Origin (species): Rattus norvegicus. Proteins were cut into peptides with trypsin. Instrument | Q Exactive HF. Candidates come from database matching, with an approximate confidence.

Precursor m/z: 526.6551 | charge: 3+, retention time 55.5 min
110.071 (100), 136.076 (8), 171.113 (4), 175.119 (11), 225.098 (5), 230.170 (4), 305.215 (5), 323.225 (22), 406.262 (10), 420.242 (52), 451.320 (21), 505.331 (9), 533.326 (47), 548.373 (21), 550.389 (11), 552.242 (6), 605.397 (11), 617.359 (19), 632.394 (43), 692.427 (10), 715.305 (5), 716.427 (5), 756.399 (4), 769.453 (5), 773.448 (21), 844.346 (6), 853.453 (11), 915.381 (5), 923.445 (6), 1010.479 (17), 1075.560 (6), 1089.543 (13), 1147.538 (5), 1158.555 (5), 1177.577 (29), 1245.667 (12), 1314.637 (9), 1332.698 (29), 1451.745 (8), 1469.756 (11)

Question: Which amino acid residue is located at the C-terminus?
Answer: K, that is, lysine.

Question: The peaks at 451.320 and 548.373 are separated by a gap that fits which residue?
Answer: The observed gap, 97.053, agrees with the residue mass of proline (P), 97.053.

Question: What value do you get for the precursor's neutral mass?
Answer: Using (m/z − 1.00728) × 3, the mass is 1576.943 Da.

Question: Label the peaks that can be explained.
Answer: {"451.320": "y(1)", "548.373": "y(2)", "605.397": "y(3)", "692.427": "y(4)", "406.262": "b(1)", "617.359": "b(3)", "716.427": "b(4)", "773.448": "b(5)", "305.215": "tag ion"}

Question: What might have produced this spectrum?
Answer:
1) [+304.2071]-TPNVGISGPK[+304.2071]: very strong

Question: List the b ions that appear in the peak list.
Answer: b1, b3, b4 and b5.

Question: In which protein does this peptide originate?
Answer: AHNAK nucleoprotein (Ahnak, A0ABK0LFP9), residues 4727 to 4736.